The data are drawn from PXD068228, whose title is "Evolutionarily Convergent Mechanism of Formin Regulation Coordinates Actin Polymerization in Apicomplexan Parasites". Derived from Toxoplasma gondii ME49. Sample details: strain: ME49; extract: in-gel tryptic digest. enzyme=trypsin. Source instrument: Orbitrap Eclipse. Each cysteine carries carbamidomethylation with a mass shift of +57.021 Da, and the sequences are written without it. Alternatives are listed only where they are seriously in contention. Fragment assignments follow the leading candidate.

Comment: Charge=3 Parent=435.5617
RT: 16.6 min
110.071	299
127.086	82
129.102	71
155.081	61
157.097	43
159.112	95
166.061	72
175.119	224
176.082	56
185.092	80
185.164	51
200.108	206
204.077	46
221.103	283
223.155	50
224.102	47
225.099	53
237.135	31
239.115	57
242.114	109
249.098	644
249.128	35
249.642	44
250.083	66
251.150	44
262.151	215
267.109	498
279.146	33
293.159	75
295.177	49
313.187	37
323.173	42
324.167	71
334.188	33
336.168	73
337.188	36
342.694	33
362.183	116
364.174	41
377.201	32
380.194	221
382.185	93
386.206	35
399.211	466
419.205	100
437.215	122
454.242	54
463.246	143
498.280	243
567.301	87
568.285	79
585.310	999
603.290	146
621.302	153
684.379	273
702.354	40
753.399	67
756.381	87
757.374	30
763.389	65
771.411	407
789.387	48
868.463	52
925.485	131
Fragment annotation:
| m/z | ion |
|---|---|
| 175.12 | y1 |
| 262.15 | y2 |
| 399.21 | y3 |
| 200.11 | y3(2+) |
| 498.28 | y4 |
| 249.64 | y4(2+) |
| 585.31 | y5 |
| 293.16 | y5(2+) |
| 684.38 | y6 |
| 342.69 | y6(2+) |
| 771.41 | y7 |
| 386.21 | y7(2+) |
| 868.46 | y8 |
| 925.49 | y9 |
| 463.25 | y9(2+) |
| 267.11 | b2 |
| 380.19 | b3 |
| 437.22 | b4 |
| 621.30 | b6 |
| 382.19 | y3-17 |
| 567.30 | y5-18 |
| 568.29 | y5-17 |
| 753.40 | y7-18 |
| 377.20 | y7-18(2+) |
| 454.24 | y9-18(2+) |
| 249.10 | b2-18 |
| 362.18 | b3-18 |
| 419.21 | b4-18 |
| 603.29 | b6-18 |
| 702.35 | b7-18 |
| 789.39 | b8-18 |
| 239.12 | a2 |
| 127.09 | GP-28 internal |
| 155.08 | GP internal |
| 157.10 | PS-28 internal |
| 185.09 | PS internal |
| 223.16 | HI-28 internal |
| 224.10 | GPS-18 internal |
| 225.10 | HS internal |
| 237.14 | VH internal |
| 242.11 | GPS internal |
| 251.15 | HI internal |
| 324.17 | SVH internal |
| 110.07 | imm. H |
Assignment: EHIGPSVSVHSR
ID confidence: 99%
Chemical formula: C55H89N19O18
Calculated monoisotopic mass: 1303.6633 Da
Precursor error: -0.0 ppm
Cleavages seen: 10 of 11
Organism: Toxoplasma gondii
Stretches of unproven order: E1-H2